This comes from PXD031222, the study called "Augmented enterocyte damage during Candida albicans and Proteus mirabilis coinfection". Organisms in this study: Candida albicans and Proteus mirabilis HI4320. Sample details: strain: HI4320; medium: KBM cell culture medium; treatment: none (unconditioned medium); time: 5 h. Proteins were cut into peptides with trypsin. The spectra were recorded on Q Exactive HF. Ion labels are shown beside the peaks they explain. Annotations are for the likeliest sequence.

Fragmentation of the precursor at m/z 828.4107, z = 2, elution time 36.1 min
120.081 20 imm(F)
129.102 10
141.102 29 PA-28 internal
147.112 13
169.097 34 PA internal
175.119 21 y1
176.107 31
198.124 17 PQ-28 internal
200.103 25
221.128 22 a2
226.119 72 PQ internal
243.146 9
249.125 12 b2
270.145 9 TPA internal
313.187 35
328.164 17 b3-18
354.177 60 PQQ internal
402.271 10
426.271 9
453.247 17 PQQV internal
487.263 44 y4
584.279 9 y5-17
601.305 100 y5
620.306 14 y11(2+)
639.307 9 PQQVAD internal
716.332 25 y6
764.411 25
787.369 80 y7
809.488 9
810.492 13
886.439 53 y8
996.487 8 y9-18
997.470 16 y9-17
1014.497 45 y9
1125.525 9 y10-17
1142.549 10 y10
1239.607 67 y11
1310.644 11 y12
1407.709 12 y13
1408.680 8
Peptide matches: {"FTPAPQQVADNPQSR": 0.99}
Mods: none
Elemental formula: C71H110N22O24
Calculated monoisotopic mass: 1654.8063 Da
Error: +0.3 ppm
Intensity explained: 81%
Protein match: Hydrogenase maturation factor (hypD, B4F2X5)
Residues: 315-329
Organism: Proteus mirabilis